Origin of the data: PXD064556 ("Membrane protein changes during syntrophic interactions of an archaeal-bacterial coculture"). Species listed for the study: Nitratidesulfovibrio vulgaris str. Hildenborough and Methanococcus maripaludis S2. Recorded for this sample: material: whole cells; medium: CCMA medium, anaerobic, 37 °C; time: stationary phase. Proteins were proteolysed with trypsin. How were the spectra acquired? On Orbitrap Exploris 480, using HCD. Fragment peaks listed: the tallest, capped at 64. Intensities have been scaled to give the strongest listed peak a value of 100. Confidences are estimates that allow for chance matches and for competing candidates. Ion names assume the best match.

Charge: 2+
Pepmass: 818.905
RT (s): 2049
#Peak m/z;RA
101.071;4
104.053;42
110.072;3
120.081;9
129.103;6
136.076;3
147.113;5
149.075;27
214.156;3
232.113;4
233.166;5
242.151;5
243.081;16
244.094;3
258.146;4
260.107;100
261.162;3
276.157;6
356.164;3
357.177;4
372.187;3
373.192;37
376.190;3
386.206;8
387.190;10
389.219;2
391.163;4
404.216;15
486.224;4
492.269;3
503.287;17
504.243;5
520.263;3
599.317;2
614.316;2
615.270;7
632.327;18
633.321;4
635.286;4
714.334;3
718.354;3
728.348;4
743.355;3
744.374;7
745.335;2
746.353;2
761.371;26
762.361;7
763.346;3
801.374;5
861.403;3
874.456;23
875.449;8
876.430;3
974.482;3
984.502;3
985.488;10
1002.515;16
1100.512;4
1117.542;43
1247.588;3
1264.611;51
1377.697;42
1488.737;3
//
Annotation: 147.113 y(1), 276.157 y(2), 404.216 y(3), 503.287 y(4), 632.327 y(5), 761.371 y(6), 874.456 y(7), 1002.515 y(8), 1117.542 y(9), 1264.611 y(10), 1377.697 y(11), 260.107 b(2), 373.192 b(3), 520.263 b(4), 635.286 b(5), 763.346 b(6), 876.430 b(7), 129.103 y(1)-H2O, 258.146 y(2)-H2O, 386.206 y(3)-H2O, 387.190 y(3)-NH3, 614.316 y(5)-H2O, 743.355 y(6)-H2O, 372.187 y(6)-H2O^2, 984.502 y(8)-H2O, 985.488 y(8)-NH3, 1100.512 y(9)-NH3, 1247.588 y(10)-NH3, 1488.737 y(12)-NH3, 744.374 y(12)-H2O^2, 243.081 b(2)-NH3, 356.164 b(3)-NH3, 745.335 b(6)-H2O, 232.113 a(2), 492.269 a(4), 214.156 internal QL-CO, 233.166 internal LF-CO, 242.151 internal QL, 244.094 internal DQ, 261.162 internal LF, 357.177 internal DQL, 376.190 internal LFD, 389.219 internal QLF, 391.163 internal FDQ, 486.224 internal DQLE, 101.071 imm(Q), 104.053 imm(M), 120.081 imm(F)
Candidate peptides: {"MQLFDQLEEVQEK": "secure, 99%"}
Explained intensity: 87% | Bond coverage: 11 of 12 | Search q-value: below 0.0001 | From protein: Small ribosomal subunit protein bS1 (rpsA, Q726F8) | Position in protein: 108-120 | Measured neutral mass: 1635.795 Da